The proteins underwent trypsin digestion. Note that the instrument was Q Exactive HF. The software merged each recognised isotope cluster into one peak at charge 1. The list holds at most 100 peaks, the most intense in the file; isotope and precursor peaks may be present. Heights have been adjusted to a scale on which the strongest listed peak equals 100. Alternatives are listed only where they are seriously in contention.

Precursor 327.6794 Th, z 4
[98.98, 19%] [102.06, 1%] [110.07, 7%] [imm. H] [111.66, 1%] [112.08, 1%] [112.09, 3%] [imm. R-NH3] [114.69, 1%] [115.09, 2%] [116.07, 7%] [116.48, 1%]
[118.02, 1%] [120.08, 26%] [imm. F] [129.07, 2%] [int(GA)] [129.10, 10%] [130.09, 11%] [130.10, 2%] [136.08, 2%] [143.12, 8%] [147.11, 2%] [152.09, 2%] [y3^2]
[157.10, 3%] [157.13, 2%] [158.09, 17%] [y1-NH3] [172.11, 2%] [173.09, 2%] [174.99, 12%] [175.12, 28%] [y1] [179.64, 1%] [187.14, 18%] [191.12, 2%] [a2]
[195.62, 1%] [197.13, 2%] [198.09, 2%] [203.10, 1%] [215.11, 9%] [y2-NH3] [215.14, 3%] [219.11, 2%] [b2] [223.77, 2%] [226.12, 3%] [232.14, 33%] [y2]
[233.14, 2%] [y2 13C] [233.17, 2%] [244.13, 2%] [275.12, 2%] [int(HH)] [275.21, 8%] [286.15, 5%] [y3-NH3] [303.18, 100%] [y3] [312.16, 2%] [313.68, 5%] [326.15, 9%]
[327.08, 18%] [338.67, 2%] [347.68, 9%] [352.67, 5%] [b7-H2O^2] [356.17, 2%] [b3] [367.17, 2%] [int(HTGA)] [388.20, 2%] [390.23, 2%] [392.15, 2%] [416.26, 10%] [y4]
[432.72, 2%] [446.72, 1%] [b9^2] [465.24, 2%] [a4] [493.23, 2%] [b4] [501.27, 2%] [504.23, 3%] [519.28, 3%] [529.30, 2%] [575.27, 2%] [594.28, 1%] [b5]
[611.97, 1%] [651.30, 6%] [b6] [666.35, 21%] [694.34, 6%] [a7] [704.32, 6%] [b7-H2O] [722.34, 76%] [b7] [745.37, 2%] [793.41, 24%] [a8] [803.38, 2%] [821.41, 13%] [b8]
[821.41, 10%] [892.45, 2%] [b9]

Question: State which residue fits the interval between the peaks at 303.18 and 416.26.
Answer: They sit 113.08 apart, and that matches leucine or isoleucine (L/I) (residue mass 113.08).

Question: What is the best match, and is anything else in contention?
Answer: FAHHTGAVAIAGR (secure)

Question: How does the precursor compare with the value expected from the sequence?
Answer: Calculated m/z 327.6796 implies an error of -0.7 ppm.

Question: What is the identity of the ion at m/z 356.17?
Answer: The peak at m/z 356.17 belongs to b3, i.e. the first 3 residues (FAH), charge 1+.

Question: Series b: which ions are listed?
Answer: b2, b3, b4, b5, b6, b7, b8 and b9.

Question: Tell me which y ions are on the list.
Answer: y1, y2, y3 and y4.